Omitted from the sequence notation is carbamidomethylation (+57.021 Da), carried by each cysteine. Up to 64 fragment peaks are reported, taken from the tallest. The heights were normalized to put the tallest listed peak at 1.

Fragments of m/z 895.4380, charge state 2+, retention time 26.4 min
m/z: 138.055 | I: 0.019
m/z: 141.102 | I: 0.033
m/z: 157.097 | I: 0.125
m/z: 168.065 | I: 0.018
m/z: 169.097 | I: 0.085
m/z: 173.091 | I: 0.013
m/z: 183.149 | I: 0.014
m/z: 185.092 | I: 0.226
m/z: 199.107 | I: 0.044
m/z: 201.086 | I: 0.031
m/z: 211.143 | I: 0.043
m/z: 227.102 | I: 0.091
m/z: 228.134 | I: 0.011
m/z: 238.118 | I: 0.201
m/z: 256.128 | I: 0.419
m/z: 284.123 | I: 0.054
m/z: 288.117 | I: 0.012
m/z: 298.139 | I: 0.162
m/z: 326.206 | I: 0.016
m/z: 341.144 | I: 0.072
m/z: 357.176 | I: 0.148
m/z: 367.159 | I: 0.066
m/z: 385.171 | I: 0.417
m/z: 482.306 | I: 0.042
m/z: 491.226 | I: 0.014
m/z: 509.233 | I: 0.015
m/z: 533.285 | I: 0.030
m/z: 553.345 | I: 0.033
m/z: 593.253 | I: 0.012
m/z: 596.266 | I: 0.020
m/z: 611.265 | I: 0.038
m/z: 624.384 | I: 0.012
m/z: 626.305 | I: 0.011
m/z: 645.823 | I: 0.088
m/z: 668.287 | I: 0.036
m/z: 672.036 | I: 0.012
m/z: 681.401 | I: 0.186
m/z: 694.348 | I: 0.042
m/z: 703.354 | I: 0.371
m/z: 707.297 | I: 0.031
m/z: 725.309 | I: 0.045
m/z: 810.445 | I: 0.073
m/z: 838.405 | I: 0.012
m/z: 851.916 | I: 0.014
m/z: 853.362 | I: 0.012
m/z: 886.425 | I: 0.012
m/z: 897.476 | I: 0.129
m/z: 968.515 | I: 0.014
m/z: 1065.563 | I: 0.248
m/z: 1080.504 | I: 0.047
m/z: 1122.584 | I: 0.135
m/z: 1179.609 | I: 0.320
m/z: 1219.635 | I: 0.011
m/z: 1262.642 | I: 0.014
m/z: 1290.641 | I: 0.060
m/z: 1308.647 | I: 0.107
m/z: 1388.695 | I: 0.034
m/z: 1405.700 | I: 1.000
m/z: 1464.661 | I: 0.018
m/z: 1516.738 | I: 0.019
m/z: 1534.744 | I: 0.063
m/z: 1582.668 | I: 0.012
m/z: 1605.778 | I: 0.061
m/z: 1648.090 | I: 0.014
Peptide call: SPAEPEGGPASEGAARPLP, firm, 99%
PTMs: none
Molecular formula: C76H120N22O28
Calculated mass: 1788.8642 Da
Mass error: -1.6 ppm
Share of listed intensity explained: 95%
Protein: Macrophage colony-stimulating factor 1 (CSF1, P09603)
Protein's organism: Homo sapiens
Measured neutral mass: 1788.861 Da
Order not shown by the fragments: P17-P19
Explained peaks: int(PA-CO) (141.102), a(2) (157.097), int(PA) (169.097), int(AE-CO) (173.091), b(2) (185.092), int(EP-CO) (199.107), int(AE) (201.086), y(2)-H2O (211.143), int(EP) (227.102), a(3) (228.134), b(3)-H2O (238.118), b(3) (256.128), int(PEG) (284.123), int(ASE) (288.117), int(PAE) (298.139), y(3) (326.206), int(PEGG) (341.144), a(4) (357.176), b(4)-H2O (367.159), b(4) (385.171), y(4) (482.306), int(PEGGPA) (509.233), y(11)²⁺ (533.285), y(5) (553.345), b(6)-H2O (593.253), b(6) (611.265), y(6) (624.384), y(14)-H2O²⁺ (645.823), b(7) (668.287), y(7) (681.401), y(15)-H2O²⁺ (694.348), y(15)²⁺ (703.354), b(8)-H2O (707.297), b(8) (725.309), y(8) (810.445), y(18)²⁺ (851.916), prec-H2O²⁺ (886.425), y(9) (897.476), y(10) (968.515), y(11) (1065.563), y(12) (1122.584), y(13) (1179.609), y(14)-H2O (1290.641), y(14) (1308.647), y(15) (1405.700), b(16) (1464.661), y(16)-H2O (1516.738), y(16) (1534.744), y(17) (1605.778)

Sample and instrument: Sample origin: Homo sapiens. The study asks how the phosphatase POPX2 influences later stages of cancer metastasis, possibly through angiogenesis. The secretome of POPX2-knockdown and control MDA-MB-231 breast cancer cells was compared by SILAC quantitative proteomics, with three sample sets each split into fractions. Sample details: strain: MDA-MB-231; material: conditioned medium (secretome); method: SILAC, Q Exactive. Fragmentation = HCD.